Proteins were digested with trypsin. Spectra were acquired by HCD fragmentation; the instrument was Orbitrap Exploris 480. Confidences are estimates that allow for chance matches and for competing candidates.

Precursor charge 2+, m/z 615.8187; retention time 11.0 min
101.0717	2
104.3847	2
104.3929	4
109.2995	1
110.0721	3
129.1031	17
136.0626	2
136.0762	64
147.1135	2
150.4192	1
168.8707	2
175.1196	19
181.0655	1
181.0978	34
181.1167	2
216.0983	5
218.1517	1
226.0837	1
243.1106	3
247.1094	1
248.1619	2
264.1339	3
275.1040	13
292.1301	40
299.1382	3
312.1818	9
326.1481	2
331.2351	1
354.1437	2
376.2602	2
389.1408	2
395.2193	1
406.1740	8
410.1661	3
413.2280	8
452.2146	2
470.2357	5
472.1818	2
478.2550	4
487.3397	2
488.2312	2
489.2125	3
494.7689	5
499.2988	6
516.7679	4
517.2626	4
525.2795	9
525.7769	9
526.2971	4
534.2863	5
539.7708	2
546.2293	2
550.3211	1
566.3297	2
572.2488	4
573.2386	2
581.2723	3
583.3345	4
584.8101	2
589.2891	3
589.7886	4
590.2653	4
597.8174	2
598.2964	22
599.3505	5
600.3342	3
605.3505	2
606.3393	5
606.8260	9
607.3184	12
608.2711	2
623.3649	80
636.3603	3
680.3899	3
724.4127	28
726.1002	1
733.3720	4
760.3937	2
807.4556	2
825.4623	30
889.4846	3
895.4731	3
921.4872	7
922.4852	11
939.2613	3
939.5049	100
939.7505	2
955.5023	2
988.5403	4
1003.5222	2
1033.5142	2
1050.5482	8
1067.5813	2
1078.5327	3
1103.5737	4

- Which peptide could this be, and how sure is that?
  YQNTTPLTHR - very high

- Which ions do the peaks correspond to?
  m/z 101.0717: Q immonium
m/z 110.0721: H immonium
m/z 136.0762: Y immonium
m/z 175.1196: y1
m/z 216.0983: int(NT)
m/z 243.1106: int(QN)
m/z 264.1339: a2
m/z 275.1040: b2-17
m/z 292.1301: b2
m/z 312.1818: y2
m/z 395.2193: y3-18
m/z 406.1740: b3
m/z 413.2280: y3
m/z 489.2125: b4-18
m/z 525.2795: y9-18(2+)
m/z 525.7769: y9-17(2+)
m/z 534.2863: y9(2+)
m/z 590.2653: b5-18
m/z 605.3505: y5-18
m/z 606.3393: y5-17
m/z 608.2711: b5
m/z 623.3649: y5
m/z 724.4127: y6
m/z 807.4556: y7-18
m/z 825.4623: y7
m/z 921.4872: y8-18
m/z 922.4852: y8-17
m/z 939.5049: y8

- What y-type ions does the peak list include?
  y1, y2, y3, y5, y6, y7, y8 and y9.

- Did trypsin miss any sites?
  There are none.

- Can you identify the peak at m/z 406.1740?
  The identity of the m/z 406.1740 peak is b3: the first 3 residues (YQN), charge 1+.